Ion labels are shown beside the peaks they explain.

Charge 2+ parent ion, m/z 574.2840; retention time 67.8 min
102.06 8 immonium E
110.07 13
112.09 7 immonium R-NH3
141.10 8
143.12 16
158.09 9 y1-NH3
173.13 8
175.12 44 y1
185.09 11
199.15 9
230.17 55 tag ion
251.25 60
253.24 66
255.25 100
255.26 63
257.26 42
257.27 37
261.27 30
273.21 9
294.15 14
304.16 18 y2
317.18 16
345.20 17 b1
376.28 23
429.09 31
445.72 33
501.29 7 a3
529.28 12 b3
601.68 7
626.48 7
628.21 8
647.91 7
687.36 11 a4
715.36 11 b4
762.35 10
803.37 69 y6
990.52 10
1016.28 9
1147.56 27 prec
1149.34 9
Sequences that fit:
#1 (tmt)-DPSWEER [0.95]
PTMs: a TMT 6/10/11-plex tag on the N-terminus
Elemental formula: C47[13C]4H75N12[15N]O17
Calculated monoisotopic mass: 1146.5508 Da
Precursor mass error: +2.3 ppm
Intensity explained: 31%
Bonds covered: 5 of 6
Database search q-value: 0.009

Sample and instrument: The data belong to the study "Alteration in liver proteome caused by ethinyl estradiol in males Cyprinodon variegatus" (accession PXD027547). Species sampled: Cyprinodon variegatus. Experimental condition: run type: fraction series; material: liver; sex: male; TMT mix: 5 ethinyl estradiol 100 ng/L pools and 5 solvent control (DMSO) pools; time: 7 days exposure. Proteolytic enzyme: trypsin. Measured on LTQ Orbitrap Elite.